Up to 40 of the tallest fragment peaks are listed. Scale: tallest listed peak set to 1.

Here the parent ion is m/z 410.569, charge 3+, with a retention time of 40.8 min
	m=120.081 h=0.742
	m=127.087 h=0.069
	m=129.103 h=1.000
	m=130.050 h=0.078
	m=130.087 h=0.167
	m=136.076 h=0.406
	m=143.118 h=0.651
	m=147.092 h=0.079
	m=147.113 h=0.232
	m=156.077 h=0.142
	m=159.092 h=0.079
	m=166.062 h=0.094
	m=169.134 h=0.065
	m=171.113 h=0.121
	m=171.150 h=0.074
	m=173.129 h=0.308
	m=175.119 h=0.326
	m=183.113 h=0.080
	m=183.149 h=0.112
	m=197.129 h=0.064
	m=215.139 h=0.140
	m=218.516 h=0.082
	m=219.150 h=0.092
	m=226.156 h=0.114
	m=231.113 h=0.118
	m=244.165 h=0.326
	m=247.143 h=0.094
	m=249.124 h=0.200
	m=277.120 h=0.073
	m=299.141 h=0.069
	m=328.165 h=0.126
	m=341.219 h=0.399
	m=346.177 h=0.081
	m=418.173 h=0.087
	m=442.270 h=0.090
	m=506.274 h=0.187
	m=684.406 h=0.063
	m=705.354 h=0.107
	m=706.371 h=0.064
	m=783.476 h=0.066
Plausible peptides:
1. GIEFVKNTPPK [near certain, 99%]
PTMs: none
Chemical formula: C57H92N14O16
Intensity explained: 53%
Cleavages seen: 7 of 10
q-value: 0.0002
Observed mass: 1228.685 Da
Peak annotations:
147.113: y1 +K
244.165: y2 +P
341.219: y3 +P
442.270: y4 +T
684.406: y6 +KN
783.476: y7 +V
171.113: b2 +GI
129.103: y1-H2O
130.087: y1-NH3
226.156: y2-H2O
143.118: a2
120.081: F immonium

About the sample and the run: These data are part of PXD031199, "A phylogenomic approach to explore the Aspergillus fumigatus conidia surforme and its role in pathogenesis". Recorded for this sample: material: conidial surface peptides (trypsin shaving); medium: potato dextrose agar. Protease: trypsin. The mass spectrometer was Q Exactive HF.